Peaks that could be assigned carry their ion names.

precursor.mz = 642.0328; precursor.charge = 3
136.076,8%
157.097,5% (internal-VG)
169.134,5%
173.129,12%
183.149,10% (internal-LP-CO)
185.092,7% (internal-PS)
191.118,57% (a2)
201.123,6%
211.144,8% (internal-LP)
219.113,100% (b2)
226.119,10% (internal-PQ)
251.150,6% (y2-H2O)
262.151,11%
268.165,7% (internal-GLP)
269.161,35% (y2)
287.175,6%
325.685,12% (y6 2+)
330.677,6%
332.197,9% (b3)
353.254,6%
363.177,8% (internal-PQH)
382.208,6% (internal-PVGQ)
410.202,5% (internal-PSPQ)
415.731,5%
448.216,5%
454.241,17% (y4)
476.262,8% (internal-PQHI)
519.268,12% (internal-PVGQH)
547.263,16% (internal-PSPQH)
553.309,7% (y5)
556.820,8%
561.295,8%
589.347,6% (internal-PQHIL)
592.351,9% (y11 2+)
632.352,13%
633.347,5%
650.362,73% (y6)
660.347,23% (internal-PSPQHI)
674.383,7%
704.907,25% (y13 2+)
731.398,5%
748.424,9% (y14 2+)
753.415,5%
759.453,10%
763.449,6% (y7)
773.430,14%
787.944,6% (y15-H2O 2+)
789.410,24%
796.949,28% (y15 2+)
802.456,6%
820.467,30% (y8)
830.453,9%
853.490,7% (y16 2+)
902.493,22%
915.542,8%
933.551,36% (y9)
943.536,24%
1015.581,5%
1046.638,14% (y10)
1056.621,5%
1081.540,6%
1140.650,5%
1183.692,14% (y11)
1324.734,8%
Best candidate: FALPSPQHILGLPVGQHI
Certainty: 99%
Close rivals: -
Modified residues: none; Calculated mass: 1923.0731 Da; Mass error: +1.8 ppm; Observed mass: 1923.077 Da

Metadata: In terms of species, the sample is from Homo sapiens. Recorded for this sample: material: lung tissue; clinical group: adjacent non-malignant lung tissue; method: nanoLC-MS/MS, Q Exactive Plus, data-dependent, label-free. MS2 fragmentation method: HCD.